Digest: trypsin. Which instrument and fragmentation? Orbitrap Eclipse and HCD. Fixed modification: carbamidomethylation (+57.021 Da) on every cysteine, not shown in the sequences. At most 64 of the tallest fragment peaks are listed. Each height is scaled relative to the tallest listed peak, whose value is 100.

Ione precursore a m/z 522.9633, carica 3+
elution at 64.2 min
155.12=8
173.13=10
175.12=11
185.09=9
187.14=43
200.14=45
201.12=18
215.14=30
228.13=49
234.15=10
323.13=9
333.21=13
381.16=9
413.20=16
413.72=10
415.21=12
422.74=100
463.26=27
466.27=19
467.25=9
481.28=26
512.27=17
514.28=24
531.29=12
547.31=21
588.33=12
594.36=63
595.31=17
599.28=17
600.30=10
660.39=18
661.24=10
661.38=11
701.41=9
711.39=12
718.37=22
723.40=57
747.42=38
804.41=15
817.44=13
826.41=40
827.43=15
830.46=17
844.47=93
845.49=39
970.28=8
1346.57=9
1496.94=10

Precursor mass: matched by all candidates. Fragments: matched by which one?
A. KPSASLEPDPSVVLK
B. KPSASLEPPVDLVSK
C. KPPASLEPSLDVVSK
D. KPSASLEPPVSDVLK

KPPASLEPSLDVVSK, choice C. Compare the matched b and y ions: 0 for A, 3 for B, 10 for C and 2 for D.

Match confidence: 0.99
Peak labels:
- y8++, 422.74
- y8, 844.47
- b6, 594.36
- b7, 723.40
- y7, 747.42
- b5-H2O, 463.26
- b5, 481.28
- y5, 547.31
- int. PPASL, 466.27
- int. SL, 201.12
- y6, 660.39
- int. PPASLE, 595.31
- int. PSLD, 413.20
- y3, 333.21
- int. SLDV, 415.21
- int. SL-CO, 173.13
- y2, 234.15
- int. PS, 185.09